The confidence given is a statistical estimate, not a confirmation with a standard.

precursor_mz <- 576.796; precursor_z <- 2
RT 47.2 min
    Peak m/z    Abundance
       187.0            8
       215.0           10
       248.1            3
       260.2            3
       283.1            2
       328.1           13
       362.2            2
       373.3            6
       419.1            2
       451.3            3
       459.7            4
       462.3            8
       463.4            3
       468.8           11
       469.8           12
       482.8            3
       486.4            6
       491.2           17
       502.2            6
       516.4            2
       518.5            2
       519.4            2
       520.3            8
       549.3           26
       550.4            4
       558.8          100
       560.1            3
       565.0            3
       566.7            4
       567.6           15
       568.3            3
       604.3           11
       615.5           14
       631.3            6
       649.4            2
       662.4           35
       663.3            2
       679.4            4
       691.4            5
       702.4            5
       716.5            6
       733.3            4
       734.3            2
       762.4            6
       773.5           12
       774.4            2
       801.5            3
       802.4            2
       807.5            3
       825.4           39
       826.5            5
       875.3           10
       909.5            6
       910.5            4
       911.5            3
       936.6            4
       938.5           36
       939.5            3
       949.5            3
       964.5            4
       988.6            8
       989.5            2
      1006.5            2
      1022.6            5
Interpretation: DVLYISEEGK
How sure: 90%
Other candidates: none found
Modified residues: none
Matched intensity: 47%
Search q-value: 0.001
Organism: Butyrivibrio fibrisolvens
Peaks accounted for: 215.0 b2; 328.1 b3; 462.3 y4; 469.8 y8²⁺; 491.2 b4; 519.4 y9²⁺; 549.3 y5; 550.4 y5 M+1; 567.6 parent-H2O²⁺; 604.3 b5; 662.4 y6; 663.3 y6 M+1; 691.4 b6; 807.5 y7-H2O; 825.4 y7; 826.5 y7 M+1; 938.5 y8; 939.5 y8 M+1; 949.5 b8; 988.6 b9-H2O; 1006.5 b9

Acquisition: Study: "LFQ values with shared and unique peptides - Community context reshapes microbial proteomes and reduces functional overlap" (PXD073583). Sample details: medium: YCFA medium. Protease: trypsin. The technique used to fragment the peptides was CID. Fragment masses are of low resolution, good to about 0.5 m/z.